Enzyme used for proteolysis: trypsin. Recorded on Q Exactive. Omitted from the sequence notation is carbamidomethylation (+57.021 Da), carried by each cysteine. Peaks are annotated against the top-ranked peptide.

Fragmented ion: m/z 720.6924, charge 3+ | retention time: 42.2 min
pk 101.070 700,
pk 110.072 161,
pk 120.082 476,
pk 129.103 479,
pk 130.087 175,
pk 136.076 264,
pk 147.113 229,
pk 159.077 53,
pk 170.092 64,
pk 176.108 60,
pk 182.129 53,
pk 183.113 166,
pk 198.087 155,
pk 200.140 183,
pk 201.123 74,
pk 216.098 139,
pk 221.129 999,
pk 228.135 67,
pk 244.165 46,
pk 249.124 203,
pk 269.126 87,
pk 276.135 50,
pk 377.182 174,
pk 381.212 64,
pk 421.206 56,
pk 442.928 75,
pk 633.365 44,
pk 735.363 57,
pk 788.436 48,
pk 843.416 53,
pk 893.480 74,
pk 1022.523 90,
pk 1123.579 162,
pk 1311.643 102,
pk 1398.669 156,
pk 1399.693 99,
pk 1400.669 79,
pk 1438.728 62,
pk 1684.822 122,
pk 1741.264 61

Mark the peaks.
ion	m/z
Imm-Q	101.070
Imm-F	120.082
y1-H2O	129.103
y1-NH3	130.087
y1	147.113
internal-GT	159.077
internal-IS-H2O	183.113
internal-GGT-H2O	198.087
internal-QV-CO	200.140
internal-IS	201.123
internal-GGT	216.098
a2	221.129
internal-QV	228.135
b2	249.124
internal-FQ	276.135
b3	377.182
y3	381.212
y5-NH3	633.365
y13^2	735.363
y7	893.480
y8	1022.523
y9	1123.579
y11	1311.643
y12	1398.669
y16	1684.822

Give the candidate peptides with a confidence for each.
TFQVGGTASSTTEENRISFK (99%)

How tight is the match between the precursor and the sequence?
A theoretical m/z of 720.6904 puts the error at +2.7 ppm.

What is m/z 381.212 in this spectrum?
Peak m/z 381.212 -> y3: the last 3 residues (SFK), charge 1+.

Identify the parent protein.
DNA-directed RNA polymerase subunit beta' (rpoC, A0AAE6M8H3, Treponema phagedenis), residues 901 to 920.

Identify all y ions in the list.
y1, y3, y7, y8, y9, y11, y12, y13 and y16.